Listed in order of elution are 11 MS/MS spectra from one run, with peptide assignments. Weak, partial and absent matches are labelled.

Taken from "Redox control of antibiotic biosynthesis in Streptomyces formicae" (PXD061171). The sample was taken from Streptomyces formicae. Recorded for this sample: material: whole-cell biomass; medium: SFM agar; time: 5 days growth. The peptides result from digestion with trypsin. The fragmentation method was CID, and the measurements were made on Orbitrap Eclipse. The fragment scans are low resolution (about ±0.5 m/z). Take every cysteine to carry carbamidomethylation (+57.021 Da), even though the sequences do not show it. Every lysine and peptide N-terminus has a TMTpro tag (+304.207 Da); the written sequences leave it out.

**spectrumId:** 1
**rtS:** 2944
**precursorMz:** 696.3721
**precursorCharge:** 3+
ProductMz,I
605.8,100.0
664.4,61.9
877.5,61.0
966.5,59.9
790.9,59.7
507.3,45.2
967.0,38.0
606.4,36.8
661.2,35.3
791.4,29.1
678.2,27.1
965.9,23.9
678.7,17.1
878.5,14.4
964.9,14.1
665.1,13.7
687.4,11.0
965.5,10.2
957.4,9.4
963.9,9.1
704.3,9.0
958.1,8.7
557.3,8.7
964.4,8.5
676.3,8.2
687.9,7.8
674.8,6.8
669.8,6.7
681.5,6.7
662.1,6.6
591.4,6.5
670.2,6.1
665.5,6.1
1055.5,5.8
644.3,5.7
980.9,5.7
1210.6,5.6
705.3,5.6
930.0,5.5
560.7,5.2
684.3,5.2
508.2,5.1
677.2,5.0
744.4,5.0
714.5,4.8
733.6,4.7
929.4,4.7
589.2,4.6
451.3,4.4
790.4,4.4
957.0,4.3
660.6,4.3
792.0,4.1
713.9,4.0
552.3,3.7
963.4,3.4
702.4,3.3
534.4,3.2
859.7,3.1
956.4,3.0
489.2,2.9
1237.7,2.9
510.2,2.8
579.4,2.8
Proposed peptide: SDTRFPSN[Deamidated]GSGPGAK
Probability: 95%
Explained peaks: y1 451.3, y3 579.4, y4 676.3, y5 733.6, y7 877.5, y13(2+) 790.9, b2 507.3, b8 1210.6, b8(2+) 605.8, b10(2+) 678.2, b2-H2O 489.2, b2 M+1 508.2, y7 M+1 878.5

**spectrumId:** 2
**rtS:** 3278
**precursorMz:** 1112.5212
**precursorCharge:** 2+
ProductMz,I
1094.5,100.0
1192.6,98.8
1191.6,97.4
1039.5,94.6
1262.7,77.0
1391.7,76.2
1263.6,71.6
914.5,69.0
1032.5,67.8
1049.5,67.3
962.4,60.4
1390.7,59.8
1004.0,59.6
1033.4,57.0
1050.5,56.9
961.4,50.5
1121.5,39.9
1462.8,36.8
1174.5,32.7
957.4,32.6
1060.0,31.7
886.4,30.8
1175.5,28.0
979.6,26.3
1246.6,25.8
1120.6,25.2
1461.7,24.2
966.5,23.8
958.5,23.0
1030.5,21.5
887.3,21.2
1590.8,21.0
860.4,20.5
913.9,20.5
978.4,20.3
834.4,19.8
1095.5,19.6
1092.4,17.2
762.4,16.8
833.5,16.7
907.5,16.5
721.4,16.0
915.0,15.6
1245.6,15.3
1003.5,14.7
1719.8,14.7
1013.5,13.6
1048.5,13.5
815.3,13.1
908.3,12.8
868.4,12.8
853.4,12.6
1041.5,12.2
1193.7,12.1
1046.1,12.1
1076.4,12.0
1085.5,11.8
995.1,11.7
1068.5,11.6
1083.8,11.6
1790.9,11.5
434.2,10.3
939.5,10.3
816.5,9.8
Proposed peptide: ESAEADAAAAAQ[Deamidated]AQESEAAQ
Probability: 75%
Could also be: ESAEADAAAAAQAQ[Deamidated]ESEAAQ (15%)
Explained peaks for the leading candidate: y7 762.4, y8 833.5, y9 962.4, y10 1033.4, y12 1175.5, y13 1246.6, y19 1790.9, b1 434.2, b4 721.4, b6 907.5, b7 978.4, b8 1049.5, b9 1120.6, b10 1191.6, b11 1262.7, b12 1391.7, b13 1462.8, b14 1590.8, b15 1719.8, y8-H2O 815.3, b8 M+1 1050.5, b11 M+1 1263.6

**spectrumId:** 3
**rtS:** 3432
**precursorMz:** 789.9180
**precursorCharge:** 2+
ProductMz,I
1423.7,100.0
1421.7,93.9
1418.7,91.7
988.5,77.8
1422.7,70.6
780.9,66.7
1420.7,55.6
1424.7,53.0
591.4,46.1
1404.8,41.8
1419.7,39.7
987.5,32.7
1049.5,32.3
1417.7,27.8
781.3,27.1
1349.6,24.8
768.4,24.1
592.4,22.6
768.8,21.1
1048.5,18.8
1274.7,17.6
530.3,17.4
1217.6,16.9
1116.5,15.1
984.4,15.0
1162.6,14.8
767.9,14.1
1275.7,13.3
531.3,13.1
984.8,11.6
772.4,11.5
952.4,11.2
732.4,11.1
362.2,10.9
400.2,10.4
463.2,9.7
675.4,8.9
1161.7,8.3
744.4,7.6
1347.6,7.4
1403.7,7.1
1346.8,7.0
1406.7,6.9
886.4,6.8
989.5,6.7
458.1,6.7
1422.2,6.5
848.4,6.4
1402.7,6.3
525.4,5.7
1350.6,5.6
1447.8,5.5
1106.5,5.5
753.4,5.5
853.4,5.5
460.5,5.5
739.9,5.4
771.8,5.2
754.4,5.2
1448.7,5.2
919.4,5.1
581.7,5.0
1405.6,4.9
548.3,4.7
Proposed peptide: GTQPCAELLER as its M+1 isotope
Probability: 90%
Explained peaks: y4 530.3, y8 987.5, b1 362.2, b2 463.2, b3 591.4, b5 848.4, b6 919.4, b7 1048.5, b8 1161.7, b9 1274.7, b10 1403.7, y3-NH3 400.2, p-H2O(2+) 780.9, b3 M+1 592.4, b9 M+1 1275.7

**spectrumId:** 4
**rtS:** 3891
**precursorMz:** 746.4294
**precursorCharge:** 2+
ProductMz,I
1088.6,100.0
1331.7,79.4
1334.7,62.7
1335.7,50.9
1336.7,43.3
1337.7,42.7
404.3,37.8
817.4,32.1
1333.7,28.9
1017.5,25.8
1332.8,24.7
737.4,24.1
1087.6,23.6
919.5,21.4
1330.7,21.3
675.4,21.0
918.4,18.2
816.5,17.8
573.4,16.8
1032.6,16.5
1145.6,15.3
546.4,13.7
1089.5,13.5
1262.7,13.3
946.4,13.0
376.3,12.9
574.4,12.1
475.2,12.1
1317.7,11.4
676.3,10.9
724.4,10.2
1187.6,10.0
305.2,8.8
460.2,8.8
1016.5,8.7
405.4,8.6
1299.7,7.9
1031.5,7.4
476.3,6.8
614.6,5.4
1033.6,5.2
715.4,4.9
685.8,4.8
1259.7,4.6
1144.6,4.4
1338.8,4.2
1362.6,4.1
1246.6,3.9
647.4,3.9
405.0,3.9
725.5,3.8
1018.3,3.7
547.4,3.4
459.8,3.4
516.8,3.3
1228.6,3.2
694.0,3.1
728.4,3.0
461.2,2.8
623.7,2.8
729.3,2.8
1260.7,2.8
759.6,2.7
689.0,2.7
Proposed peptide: VAAEGGELLTAR as its M+1 isotope
Probability: 99%
Explained peaks: y4 460.2, y5 573.4, y7 759.6, y8 816.5, y10 1016.5, y11 1087.6, b1 404.3, b2 475.2, b3 546.4, b4 675.4, b7 918.4, b8 1031.5, b9 1144.6, b11-NH3 1299.7, a1 376.3, a4 647.4, y4 M+1 461.2, b3 M+1 547.4, b4 M+1 676.3

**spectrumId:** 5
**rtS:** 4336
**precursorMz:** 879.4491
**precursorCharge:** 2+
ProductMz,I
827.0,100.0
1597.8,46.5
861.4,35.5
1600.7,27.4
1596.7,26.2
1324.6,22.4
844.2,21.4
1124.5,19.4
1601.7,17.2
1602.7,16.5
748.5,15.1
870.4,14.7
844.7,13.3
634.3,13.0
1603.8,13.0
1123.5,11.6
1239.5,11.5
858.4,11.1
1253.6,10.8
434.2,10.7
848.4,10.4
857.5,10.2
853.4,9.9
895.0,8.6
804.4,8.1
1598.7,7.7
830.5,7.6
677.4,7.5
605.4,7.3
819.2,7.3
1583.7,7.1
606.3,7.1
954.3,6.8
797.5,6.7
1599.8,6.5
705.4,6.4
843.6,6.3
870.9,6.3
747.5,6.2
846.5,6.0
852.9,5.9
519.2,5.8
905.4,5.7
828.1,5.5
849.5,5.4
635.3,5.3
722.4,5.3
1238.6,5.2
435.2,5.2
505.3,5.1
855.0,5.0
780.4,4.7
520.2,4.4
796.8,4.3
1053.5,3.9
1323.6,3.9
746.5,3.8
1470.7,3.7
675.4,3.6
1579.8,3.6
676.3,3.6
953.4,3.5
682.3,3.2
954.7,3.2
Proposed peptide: EAEGLTFGECALR as its M+1 isotope
Probability: 75%
Explained peaks: y4 519.2, y6 705.4, y8 953.4, y10 1123.5, y12 1323.6, b1 434.2, b2 505.3, b3 634.3, b5 804.4, b6 905.4, b9 1238.6, b3 M+1 635.3

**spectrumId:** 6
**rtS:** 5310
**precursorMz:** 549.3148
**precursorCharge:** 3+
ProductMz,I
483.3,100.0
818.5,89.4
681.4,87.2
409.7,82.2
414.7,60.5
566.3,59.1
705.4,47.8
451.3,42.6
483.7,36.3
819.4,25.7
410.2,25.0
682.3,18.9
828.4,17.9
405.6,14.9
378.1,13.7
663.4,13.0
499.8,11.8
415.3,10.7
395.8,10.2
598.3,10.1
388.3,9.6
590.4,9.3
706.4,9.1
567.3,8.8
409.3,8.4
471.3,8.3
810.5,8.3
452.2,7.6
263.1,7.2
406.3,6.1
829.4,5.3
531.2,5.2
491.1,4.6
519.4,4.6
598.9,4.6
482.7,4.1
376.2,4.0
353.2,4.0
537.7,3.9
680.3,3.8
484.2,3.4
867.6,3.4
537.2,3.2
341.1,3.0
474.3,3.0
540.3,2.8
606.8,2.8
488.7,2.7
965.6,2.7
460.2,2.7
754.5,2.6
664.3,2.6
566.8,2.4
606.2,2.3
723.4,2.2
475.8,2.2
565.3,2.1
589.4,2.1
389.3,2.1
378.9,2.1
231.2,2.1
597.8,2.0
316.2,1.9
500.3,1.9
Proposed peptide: TLADIFN[Deamidated]DK
Probability: 98%
Explained peaks: y1 451.3, y2 566.3, y3 681.4, y3(2+) 341.1, y4 828.4, y4(2+) 414.7, y5(2+) 471.3, b1 406.3, b2 519.4, b3 590.4, b4 705.4, b4(2+) 353.2, b5 818.5, b5(2+) 409.7, b6 965.6, b6(2+) 483.3, b8(2+) 598.3, y3-H2O 663.4, y4-H2O 810.5, b6-H2O(2+) 474.3, y1 M+1 452.2, y3 M+1 682.3, b4 M+1 706.4, b5 M+1 819.4, y4 M+1 829.4

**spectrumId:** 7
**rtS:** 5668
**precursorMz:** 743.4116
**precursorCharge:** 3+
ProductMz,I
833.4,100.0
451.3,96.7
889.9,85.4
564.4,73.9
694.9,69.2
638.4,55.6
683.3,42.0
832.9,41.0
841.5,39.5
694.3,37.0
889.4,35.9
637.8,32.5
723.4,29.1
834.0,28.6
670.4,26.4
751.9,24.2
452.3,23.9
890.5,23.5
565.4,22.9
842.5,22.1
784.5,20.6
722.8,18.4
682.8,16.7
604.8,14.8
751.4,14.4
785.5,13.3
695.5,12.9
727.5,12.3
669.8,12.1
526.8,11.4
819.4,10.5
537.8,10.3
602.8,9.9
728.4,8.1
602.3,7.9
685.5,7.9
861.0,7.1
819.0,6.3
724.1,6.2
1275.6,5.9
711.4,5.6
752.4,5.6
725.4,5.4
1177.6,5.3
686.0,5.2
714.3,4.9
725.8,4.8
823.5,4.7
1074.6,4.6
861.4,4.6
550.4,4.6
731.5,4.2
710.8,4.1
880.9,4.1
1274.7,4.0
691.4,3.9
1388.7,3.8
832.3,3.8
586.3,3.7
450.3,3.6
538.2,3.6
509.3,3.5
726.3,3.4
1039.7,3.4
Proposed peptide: PGSWGDGIEAIGGYLK
Probability: 90%
Explained peaks: y1 451.3, y2 564.4, y3 727.5, y4 784.5, y5 841.5, b8 1074.6, b8(2+) 537.8, b9(2+) 602.8, b10 1274.7, b10(2+) 637.8, b11(2+) 694.3, b12(2+) 722.8, b13(2+) 751.9, b14(2+) 833.4, b15(2+) 889.9, y5-H2O 823.5, b11-H2O(2+) 685.5, y1 M+1 452.3, y2 M+1 565.4, y4 M+1 785.5, y5 M+1 842.5

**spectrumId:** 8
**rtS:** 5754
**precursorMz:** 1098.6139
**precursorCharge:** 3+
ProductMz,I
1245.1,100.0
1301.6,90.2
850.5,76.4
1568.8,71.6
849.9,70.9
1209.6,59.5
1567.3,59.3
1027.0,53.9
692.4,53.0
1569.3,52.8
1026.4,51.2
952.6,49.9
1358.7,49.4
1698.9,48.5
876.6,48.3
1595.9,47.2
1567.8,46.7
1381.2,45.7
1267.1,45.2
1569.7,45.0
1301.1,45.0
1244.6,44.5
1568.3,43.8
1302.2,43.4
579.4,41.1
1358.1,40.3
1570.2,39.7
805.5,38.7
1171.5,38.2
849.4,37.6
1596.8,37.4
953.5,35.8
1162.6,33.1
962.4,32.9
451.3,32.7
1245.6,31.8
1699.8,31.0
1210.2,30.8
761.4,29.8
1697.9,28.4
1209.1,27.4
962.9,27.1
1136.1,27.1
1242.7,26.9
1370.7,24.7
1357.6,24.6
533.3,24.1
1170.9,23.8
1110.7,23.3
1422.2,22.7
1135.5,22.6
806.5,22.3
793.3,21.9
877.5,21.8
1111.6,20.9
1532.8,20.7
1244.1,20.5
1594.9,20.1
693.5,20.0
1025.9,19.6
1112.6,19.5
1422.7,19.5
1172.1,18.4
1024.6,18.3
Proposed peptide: IDLDDKQFN[Deamidated]PQQMSAFILQK as its M+1 isotope
Probability: 45%
Could also be: IDLDDKQFNPQQ[Deamidated]MSAFILQK as its M+1 isotope (20%); IDLDDKQ[Deamidated]FNPQQMSAFILQK as its M+1 isotope (10%); IDLDDKQFNPQ[Deamidated]QMSAFILQK as its M+1 isotope (5%)
Explained peaks for the leading candidate: y1 451.3, y2 579.4, y3 692.4, y4 805.5, y5 952.6, y7 1110.7, y11 1594.9, y15(2+) 1209.6, y16(2+) 1267.1, y18(2+) 1381.2, b2 533.3, b4 761.4, b5 876.6, b9 1698.9, b9(2+) 849.9, b11(2+) 962.4, b12(2+) 1027.0, b14(2+) 1136.1, b15(2+) 1171.5, b16(2+) 1245.1, b17(2+) 1301.6, b18(2+) 1358.1, b19(2+) 1422.2, y3 M+1 693.5, y4 M+1 806.5, b5 M+1 877.5, y5 M+1 953.5, b9 M+1 1699.8

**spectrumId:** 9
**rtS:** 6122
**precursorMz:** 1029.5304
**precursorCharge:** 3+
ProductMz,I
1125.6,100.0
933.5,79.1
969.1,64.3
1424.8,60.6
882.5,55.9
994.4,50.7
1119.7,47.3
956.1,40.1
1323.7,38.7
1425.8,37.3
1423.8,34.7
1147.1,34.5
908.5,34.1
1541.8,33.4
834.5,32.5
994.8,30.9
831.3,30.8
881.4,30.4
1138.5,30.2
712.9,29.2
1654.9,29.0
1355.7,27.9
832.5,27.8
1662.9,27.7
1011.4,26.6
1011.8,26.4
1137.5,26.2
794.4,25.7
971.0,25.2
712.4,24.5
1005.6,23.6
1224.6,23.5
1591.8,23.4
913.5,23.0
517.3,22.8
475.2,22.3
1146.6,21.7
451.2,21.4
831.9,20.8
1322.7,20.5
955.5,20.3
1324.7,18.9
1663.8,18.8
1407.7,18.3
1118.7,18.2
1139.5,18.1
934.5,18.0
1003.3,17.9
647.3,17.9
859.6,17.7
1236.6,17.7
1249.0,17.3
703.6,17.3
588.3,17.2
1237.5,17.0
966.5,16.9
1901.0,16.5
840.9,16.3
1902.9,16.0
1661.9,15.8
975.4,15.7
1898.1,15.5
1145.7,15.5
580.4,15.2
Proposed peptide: YVYAGFLGFTPASGIVQQSFGDSVNR as its M+2 isotope
Probability: 80%
Could also be: YVYAGFLGFTPASGIVQQ[Deamidated]SFGDSVNR as its M+1 isotope (10%); YVYAGFLGFTPASGIVQ[Deamidated]QSFGDSVNR as its M+1 isotope (5%)
Explained peaks for the leading candidate: y4 475.2, y6 647.3, y7 794.4, y8 881.4, y10 1137.5, y11 1236.6, y16 1661.9, y16(2+) 831.3, y18(2+) 955.5, b6 1005.6, b7 1118.7, b9 1322.7, b10 1423.8, b12 1591.8, b19(2+) 1146.6, b14-H2O(2+) 859.6, b3-H2O or b10(2+) 712.4, y11 M+1 1237.5

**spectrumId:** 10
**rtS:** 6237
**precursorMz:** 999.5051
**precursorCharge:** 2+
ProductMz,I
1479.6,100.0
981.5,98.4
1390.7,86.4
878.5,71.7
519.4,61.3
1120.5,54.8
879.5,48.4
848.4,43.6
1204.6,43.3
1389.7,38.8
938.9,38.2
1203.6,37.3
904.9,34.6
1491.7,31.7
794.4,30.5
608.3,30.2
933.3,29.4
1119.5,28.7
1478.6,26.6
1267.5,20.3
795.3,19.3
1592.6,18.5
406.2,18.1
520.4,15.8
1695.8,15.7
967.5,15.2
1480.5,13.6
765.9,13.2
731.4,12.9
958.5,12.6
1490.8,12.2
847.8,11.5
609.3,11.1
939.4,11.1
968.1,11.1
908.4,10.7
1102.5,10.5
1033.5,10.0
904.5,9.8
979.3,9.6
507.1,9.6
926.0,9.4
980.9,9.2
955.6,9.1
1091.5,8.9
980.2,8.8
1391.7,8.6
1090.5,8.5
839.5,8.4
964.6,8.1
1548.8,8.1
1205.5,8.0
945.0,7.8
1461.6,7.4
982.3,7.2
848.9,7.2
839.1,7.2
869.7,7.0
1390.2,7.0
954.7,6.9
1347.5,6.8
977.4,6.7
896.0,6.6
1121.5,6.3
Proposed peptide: TLPDFPDLWTGM[Oxidation]LGN as its M+1 isotope
Probability: 95%
Explained peaks: y5 507.1, y6 608.3, y7 794.4, y10 1119.5, y13 1478.6, b1 406.2, b2 519.4, b4 731.4, b5 878.5, b7 1090.5, b8 1203.6, b9 1389.7, b10 1490.8, y10-NH3 1102.5, y13-NH3 1461.6, b6-NH3 958.5, b2 M+1 520.4, y6 M+1 609.3, y7 M+1 795.3, b5 M+1 879.5

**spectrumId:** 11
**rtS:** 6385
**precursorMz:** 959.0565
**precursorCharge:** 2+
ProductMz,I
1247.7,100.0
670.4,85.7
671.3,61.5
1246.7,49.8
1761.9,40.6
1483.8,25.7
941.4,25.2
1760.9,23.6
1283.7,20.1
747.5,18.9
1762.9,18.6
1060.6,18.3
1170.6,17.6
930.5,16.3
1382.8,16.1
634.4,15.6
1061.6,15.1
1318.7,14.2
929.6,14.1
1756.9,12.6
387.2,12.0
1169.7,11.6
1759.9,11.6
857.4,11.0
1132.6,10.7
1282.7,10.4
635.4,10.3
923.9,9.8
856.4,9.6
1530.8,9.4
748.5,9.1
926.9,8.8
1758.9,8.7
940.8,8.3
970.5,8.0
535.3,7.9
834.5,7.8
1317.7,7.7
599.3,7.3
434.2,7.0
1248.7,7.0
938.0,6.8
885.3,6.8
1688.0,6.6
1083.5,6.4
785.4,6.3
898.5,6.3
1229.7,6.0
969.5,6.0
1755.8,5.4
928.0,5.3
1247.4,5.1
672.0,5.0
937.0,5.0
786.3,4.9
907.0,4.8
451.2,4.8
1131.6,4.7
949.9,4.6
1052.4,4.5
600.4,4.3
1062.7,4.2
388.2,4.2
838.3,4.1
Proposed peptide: ETVLSLLADAPDLVR as its M+1 isotope
Probability: 99%
Explained peaks: y3 387.2, y5 599.3, y6 670.4, y7 785.4, y8 856.4, y9 969.5, y11 1169.7, y12 1282.7, b1 434.2, b2 535.3, b3 634.4, b4 747.5, b5 834.5, b7 1060.6, b8 1131.6, b9 1246.7, b10 1317.7, y8-H2O 838.3, b6-H2O 929.6, b9-NH3 1229.7, y3 M+1 388.2, b4 M+1 748.5, b7 M+1 1061.6